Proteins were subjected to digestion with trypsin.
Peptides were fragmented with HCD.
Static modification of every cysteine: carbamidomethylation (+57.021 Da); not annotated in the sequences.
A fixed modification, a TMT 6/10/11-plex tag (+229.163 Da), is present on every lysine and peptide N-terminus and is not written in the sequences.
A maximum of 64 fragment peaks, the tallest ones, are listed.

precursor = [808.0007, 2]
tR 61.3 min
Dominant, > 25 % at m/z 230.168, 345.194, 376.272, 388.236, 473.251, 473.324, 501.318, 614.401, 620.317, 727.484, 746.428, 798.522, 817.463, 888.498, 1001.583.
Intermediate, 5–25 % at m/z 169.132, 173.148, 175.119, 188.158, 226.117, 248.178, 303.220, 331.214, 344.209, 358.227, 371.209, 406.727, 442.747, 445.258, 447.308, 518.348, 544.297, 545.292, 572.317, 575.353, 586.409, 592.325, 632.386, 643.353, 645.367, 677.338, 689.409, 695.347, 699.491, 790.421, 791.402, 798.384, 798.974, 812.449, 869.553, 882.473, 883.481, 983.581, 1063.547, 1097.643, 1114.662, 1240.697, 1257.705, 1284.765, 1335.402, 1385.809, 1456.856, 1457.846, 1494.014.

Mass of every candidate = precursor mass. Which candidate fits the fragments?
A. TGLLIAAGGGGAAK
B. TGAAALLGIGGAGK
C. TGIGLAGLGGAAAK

A.

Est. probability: 99%
Peak labels: 230.168 -> intact tag | 303.220 -> a(1) | 331.214 -> b(1) | 376.272 -> y(1) | 388.236 -> b(2) | 447.308 -> y(2) | 473.324 -> a(3) | 501.318 -> b(3) | 518.348 -> y(3) | 586.409 -> a(4) | 614.401 -> b(4) | 632.386 -> y(5) | 689.409 -> y(6) | 699.491 -> a(5) | 727.484 -> b(5) | 746.428 -> y(7) | 798.522 -> b(6) | 817.463 -> y(8) | 869.553 -> b(7) | 888.498 -> y(9) | 1001.583 -> y(10) | 1097.643 -> b(11) | 1114.662 -> y(11) | 1284.765 -> y(13)